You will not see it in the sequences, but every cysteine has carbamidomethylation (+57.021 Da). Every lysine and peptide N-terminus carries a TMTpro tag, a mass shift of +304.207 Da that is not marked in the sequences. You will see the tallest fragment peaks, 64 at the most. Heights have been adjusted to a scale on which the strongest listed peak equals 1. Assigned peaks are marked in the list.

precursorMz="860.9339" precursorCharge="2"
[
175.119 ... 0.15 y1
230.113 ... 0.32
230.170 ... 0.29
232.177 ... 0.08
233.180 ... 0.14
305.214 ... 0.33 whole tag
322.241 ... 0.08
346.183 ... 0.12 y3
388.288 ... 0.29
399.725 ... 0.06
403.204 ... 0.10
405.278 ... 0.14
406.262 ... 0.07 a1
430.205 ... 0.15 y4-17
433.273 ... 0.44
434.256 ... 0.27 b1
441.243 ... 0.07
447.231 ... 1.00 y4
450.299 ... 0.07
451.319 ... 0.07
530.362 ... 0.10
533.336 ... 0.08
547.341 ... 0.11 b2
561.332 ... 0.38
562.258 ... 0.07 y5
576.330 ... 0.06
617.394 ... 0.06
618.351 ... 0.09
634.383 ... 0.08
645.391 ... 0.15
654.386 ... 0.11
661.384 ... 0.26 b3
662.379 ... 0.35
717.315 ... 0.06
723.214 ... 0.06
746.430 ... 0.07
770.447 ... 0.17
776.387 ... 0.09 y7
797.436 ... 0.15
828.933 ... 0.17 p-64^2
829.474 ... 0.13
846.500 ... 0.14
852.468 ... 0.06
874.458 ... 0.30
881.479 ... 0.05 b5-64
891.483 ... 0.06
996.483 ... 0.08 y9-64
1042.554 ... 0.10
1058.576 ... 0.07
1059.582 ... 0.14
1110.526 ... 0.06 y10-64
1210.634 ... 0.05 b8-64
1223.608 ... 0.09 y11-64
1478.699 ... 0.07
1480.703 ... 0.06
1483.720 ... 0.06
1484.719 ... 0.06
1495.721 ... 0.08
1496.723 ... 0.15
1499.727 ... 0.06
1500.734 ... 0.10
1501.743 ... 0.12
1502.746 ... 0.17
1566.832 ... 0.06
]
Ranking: {"ELNHM[Oxidation]LTDTGNR": "high"}
PTMs: oxidation on M5; Chemical formula: C64[13C]7H118N20[15N]2O25S; Error: -0.1 ppm; Cleavages seen: 8 of 11; Precursor neutral mass: 1719.853 Da; Residues the ladder does not order: H4-M5, L6-T7, G10-N11

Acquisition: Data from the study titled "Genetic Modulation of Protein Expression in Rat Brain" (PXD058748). Origin (species): Rattus norvegicus. Proteins were digested with trypsin. Acquired on Orbitrap Fusion with HCD.